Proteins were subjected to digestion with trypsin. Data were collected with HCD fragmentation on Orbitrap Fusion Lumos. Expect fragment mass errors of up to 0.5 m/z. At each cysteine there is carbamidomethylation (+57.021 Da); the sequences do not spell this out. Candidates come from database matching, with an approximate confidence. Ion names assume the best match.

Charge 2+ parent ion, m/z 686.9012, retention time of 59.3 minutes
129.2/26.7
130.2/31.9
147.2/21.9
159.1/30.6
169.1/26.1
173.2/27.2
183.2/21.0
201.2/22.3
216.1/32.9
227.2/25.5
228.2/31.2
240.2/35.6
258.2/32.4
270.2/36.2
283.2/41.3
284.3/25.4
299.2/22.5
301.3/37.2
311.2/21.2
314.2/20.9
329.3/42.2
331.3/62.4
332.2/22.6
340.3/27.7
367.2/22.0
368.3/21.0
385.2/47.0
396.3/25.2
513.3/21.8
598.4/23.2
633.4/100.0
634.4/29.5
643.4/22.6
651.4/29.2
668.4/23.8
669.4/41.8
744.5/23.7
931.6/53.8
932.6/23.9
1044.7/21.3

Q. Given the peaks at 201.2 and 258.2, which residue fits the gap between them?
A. The two peaks differ by 57.0; this matches glycine (G), residue mass 57.0.

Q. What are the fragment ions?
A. 129.2 -> y1-H2O, 147.2 -> y1, 173.2 -> a2, 183.2 -> b2-H2O, 201.2 -> b2, 240.2 -> b3-H2O, 258.2 -> b3, 301.3 -> a4, 311.2 -> b4-H2O, 329.3 -> b4, 633.4 -> y5, 634.4 -> y5 isotope, 744.5 -> y6-NH3, 931.6 -> y8, 932.6 -> y8 isotope, 1044.7 -> y9

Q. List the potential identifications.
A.
- LSGALGLQPELFK (confidence 99%)

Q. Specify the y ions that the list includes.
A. y1, y5, y8 and y9.

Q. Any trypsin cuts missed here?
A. Missed sites: 0.

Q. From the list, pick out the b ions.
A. b2, b3 and b4.